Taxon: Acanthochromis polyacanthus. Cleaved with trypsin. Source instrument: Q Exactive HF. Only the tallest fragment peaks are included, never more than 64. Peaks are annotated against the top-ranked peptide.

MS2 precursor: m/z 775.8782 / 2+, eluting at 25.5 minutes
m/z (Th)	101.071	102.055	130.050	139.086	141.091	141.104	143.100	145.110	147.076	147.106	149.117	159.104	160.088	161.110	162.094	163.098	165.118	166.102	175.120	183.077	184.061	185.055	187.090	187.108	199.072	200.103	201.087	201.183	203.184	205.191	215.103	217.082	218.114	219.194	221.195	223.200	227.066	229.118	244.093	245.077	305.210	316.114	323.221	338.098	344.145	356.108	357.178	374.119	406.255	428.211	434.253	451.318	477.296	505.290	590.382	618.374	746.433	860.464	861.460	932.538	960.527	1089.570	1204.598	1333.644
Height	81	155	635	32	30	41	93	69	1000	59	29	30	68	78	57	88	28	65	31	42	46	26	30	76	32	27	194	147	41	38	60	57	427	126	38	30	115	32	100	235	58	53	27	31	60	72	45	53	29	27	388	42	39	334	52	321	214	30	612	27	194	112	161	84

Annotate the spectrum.
imm. Q at 101.071, imm. E at 102.055, y(1)-NH3 at 130.050, y(1) at 147.076, int. DV-CO at 187.108, y(2)-H2O at 200.103, y(2)-NH3 at 201.087, int. DV at 215.103, int. ED-CO at 217.082, y(2) at 218.114, int. ED-H2O at 227.066, int. VE at 229.118, int. QD at 244.093, int. ED at 245.077, intact tag at 305.210, int. DEA at 316.114, int. DVE at 344.145, int. EDE-H2O at 356.108, int. LQD at 357.178, int. EDE at 374.119, a(1) at 406.255, int. ALQD at 428.211, b(1) at 434.253, a(2) at 477.296, b(2) at 505.290, a(3) at 590.382, b(3) at 618.374, b(4) at 746.433, b(5) at 861.460, a(6) at 932.538, b(6) at 960.527, b(7) at 1089.570, b(8) at 1204.598, b(9) at 1333.644

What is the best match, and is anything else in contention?
[+304.2054]-EALQDVEDEAQ
ID confidence: 0.99

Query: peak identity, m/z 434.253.
The peak at m/z 434.253 is b(1): the first residue (E), charge 1+.

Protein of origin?
14-3-3 protein epsilon (YWHAE, A0A3Q1F165), residues 251 to 261.

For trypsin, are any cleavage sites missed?
None present.

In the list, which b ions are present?
b1, b2, b3, b4, b5, b6, b7, b8 and b9.